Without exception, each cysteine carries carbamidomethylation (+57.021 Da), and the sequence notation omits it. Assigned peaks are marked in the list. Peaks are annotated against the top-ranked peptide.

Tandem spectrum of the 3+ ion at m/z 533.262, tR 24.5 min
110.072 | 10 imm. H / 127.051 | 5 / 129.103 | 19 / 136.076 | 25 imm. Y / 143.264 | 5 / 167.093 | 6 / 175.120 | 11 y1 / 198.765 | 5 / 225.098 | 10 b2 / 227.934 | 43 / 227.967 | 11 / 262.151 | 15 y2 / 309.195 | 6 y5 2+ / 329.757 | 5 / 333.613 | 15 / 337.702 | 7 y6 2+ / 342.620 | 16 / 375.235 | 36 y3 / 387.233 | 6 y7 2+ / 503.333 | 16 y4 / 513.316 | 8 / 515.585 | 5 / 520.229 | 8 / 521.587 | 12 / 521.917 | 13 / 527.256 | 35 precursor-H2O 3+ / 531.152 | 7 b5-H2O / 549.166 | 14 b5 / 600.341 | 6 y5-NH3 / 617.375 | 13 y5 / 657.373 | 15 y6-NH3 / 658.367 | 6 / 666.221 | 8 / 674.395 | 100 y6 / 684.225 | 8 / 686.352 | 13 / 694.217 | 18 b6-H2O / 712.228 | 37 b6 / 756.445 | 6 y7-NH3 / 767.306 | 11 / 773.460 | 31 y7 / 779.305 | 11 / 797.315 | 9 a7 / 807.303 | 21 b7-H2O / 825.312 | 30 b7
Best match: SHGQDYLVGNKLSR plus an aluminium ion in place of three protons (+23.958 Da), site not determined
ID confidence: fairly confident, 90%

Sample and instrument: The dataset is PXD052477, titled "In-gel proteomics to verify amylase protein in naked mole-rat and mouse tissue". Species in the dataset: Mus musculus and Heterocephalus glaber. Sample conditions: extract: in-gel tryptic digest. The protein sample was treated with trypsin for digestion. Acquisition details: instrument Orbitrap Exploris 480, fragmentation HCD.